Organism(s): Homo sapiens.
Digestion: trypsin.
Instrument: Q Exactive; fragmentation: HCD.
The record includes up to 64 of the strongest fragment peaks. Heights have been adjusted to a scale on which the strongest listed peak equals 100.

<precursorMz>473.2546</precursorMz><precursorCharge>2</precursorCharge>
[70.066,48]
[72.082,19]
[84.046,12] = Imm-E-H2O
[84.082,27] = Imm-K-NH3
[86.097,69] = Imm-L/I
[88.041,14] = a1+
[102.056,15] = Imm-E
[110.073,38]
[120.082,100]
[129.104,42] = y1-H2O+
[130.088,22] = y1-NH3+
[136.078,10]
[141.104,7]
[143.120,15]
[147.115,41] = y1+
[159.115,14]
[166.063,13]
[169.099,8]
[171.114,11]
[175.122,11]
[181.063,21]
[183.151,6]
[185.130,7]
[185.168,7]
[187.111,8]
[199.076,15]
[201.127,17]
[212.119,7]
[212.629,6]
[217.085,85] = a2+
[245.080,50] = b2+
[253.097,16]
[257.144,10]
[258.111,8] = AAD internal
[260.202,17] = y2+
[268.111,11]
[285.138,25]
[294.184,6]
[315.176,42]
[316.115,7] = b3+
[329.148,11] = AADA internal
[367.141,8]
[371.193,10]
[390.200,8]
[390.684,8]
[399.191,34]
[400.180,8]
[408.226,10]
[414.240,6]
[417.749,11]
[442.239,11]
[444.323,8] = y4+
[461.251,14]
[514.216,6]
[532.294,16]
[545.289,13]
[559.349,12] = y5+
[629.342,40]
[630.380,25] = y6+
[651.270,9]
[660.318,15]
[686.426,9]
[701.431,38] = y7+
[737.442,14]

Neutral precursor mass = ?
944.495 Da; that is (m/z − 1.00728) times 2.

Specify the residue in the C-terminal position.
K, that is, lysine.

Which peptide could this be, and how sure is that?
DEAADALLK (near certain)

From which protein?
MICOS complex subunit MIC60 (IMMT, Q16891), residues 289 to 297.

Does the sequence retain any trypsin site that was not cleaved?
The peptide contains none.

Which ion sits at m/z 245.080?
m/z 245.080 = b2+; the first 2 residues (DE), charge 1+.